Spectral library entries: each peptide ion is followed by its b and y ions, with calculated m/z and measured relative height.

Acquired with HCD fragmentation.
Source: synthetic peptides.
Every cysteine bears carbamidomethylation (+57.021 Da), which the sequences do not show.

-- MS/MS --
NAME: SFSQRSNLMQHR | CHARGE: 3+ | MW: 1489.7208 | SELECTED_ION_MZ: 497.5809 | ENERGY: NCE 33
m/z | height | label
:--- | :--- | :---
175.119 | 10 | y1
235.108 | 6 | b2
286.142 | 1 | y4^2+
312.178 | 3 | y2
440.236 | 9 | y3
521.272 | 3 | y8^2+
571.277 | 10 | y4
585.301 | 8 | y9^2+
628.817 | 100 | y10^2+
684.361 | 2 | y5
702.352 | 7 | y11^2+
807.374 | 4 | b7
885.436 | 2 | y7
920.458 | 2 | b8

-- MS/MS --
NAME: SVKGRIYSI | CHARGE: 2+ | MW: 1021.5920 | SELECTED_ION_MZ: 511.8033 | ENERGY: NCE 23
m/z | height | label
:--- | :--- | :---
132.102 | 3 | y1
187.108 | 17 | b2
219.134 | 10 | y2
382.197 | 3 | y3
402.740 | 17 | b7^2+
418.753 | 100 | y7^2+
446.256 | 19 | b8^2+
468.287 | 8 | y8^2+
528.325 | 2 | b5
641.409 | 6 | b6
708.404 | 41 | y6
804.473 | 12 | b7
836.499 | 50 | y7
891.505 | 4 | b8

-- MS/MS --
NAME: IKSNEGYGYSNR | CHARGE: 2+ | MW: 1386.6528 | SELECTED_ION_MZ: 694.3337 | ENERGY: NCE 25
m/z | height | label
:--- | :--- | :---
175.119 | 2 | y1
242.186 | 31 | b2
289.162 | 1 | y2
329.218 | 6 | b3
376.194 | 7 | y3
443.261 | 2 | b4
539.257 | 3 | y4
572.304 | 10 | b5
573.744 | 1 | y10^2+
596.279 | 16 | y5
637.792 | 49 | y11^2+
759.342 | 8 | y6
792.389 | 5 | b7
816.363 | 30 | y7
945.406 | 9 | y8
1012.473 | 3 | b9
1059.449 | 16 | y9
1146.481 | 100 | y10
1213.548 | 2 | b11
1274.576 | 1 | y11

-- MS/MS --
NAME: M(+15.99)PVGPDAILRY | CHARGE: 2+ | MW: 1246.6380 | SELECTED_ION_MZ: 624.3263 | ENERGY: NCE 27
m/z | height | label
:--- | :--- | :---
182.081 | 3 | y1
245.095 | 26 | b2
338.182 | 10 | y2
344.164 | 43 | b3
401.185 | 14 | b4
424.237 | 10 | y7^2+
451.266 | 13 | y3
452.748 | 4 | y8^2+
502.282 | 14 | y9^2+
533.789 | 11 | b10^2+
550.809 | 19 | y10^2+
564.350 | 10 | y4
613.265 | 4 | b6
635.388 | 16 | y5
684.302 | 2 | b7
750.414 | 7 | y6
797.386 | 2 | b8
847.467 | 35 | y7
904.489 | 100 | y8
910.470 | 2 | b9
1003.557 | 27 | y9
1100.610 | 12 | y10

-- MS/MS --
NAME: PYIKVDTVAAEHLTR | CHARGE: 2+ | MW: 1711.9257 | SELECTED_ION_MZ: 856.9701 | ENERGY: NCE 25
m/z | height | label
:--- | :--- | :---
175.119 | 11 | y1
261.123 | 77 | b2
276.167 | 10 | y2
374.207 | 54 | b3
389.251 | 7 | y3
502.302 | 33 | b4
526.310 | 25 | y4
601.371 | 46 | b5
655.352 | 17 | y5
670.370 | 55 | y12^2+
716.398 | 29 | b6
726.389 | 25 | y6
726.912 | 46 | y13^2+
797.426 | 58 | y7
808.444 | 19 | y14^2+
817.445 | 9 | b7
896.495 | 19 | y8
916.514 | 26 | b8
987.551 | 13 | b9
997.543 | 35 | y9
1112.569 | 100 | y10
1187.631 | 7 | b11
1211.638 | 79 | y11
1339.733 | 32 | y12
1452.817 | 7 | y13

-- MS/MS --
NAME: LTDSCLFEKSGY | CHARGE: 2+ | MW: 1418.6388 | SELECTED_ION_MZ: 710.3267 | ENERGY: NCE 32
m/z | height | label
:--- | :--- | :---
182.081 | 43 | y1
215.139 | 54 | b2
239.103 | 24 | y2
326.135 | 11 | y3
330.166 | 19 | b3
417.198 | 15 | b4
454.230 | 100 | y4
502.231 | 5 | y8^2+
545.747 | 1 | y9^2+
577.229 | 19 | b5
583.272 | 57 | y5
690.313 | 6 | b6
730.341 | 78 | y6
837.381 | 3 | b7
843.425 | 33 | y7
966.424 | 2 | b8
1003.455 | 18 | y8
1090.487 | 21 | y9
1181.551 | 5 | b10
1205.514 | 33 | y10
1238.572 | 3 | b11
1306.562 | 16 | y11

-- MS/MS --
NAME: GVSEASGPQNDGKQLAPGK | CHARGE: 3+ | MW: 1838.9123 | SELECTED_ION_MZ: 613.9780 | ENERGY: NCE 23
m/z | height | label
:--- | :--- | :---
157.097 | 14 | b2
244.129 | 6 | b3
301.187 | 11 | y3
372.224 | 2 | y4
373.172 | 3 | b4
399.745 | 1 | y8^2+
444.209 | 6 | b5
531.241 | 4 | b6
588.262 | 1 | b7
626.836 | 13 | y12^2+
655.347 | 39 | y13^2+
698.863 | 66 | y14^2+
734.381 | 64 | y15^2+
798.902 | 22 | y16^2+
842.418 | 100 | y17^2+

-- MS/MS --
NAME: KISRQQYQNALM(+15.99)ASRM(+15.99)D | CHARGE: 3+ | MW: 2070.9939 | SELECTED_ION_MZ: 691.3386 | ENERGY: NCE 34
m/z | height | label
:--- | :--- | :---
134.045 | 8 | y1
242.186 | 14 | b2
281.080 | 16 | y2
307.193 | 8 | b5^2+
371.222 | 20 | b6^2+
371.647 | 6 | y6^2+
428.189 | 12 | y7^2+
437.181 | 12 | y3
452.754 | 41 | b7^2+
485.319 | 10 | b4
516.783 | 63 | b8^2+
524.213 | 39 | y4
573.804 | 80 | b9^2+
609.323 | 76 | b10^2+
665.865 | 12 | b11^2+
741.437 | 49 | b6
742.286 | 100 | y6
855.370 | 51 | y7
872.399 | 8 | y14^2+
904.500 | 47 | b7
915.915 | 20 | y15^2+
926.407 | 22 | y8
972.457 | 10 | y16^2+
1032.558 | 27 | b8
1146.601 | 18 | b9
1217.639 | 16 | b10

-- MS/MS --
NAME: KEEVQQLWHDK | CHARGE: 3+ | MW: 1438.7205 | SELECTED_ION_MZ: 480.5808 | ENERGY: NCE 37
m/z | height | label
:--- | :--- | :---
147.113 | 16 | y1
200.103 | 3 | y3^2+
258.145 | 15 | b2
262.140 | 46 | y2
307.661 | 6 | b5^2+
349.685 | 3 | y5^2+
387.187 | 28 | b3
399.199 | 100 | y3
486.256 | 53 | b4
521.272 | 3 | b8^2+
585.278 | 65 | y4
614.314 | 28 | b5
698.362 | 28 | y5
742.373 | 10 | b6
826.421 | 9 | y6
1053.548 | 2 | y8

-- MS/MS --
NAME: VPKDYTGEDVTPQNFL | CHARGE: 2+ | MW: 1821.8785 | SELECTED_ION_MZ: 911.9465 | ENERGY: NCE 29
m/z | height | label
:--- | :--- | :---
197.128 | 7 | b2
279.170 | 21 | y2
325.223 | 6 | b3
393.213 | 10 | y3
440.250 | 8 | b4
521.272 | 5 | y4
552.764 | 2 | b10^2+
603.314 | 13 | b5
618.325 | 100 | y5
651.814 | 3 | b12^2+
704.361 | 11 | b6
715.844 | 5 | b13^2+
719.372 | 19 | y6
761.383 | 4 | b7
772.865 | 11 | b14^2+
846.399 | 12 | b15^2+
862.412 | 5 | y15^2+
890.425 | 15 | b8
933.468 | 1 | y8
1005.452 | 26 | b9
1104.521 | 33 | b10
1205.568 | 91 | b11
1302.621 | 1 | b12
1430.680 | 12 | b13
1544.723 | 4 | b14
1626.765 | 2 | y14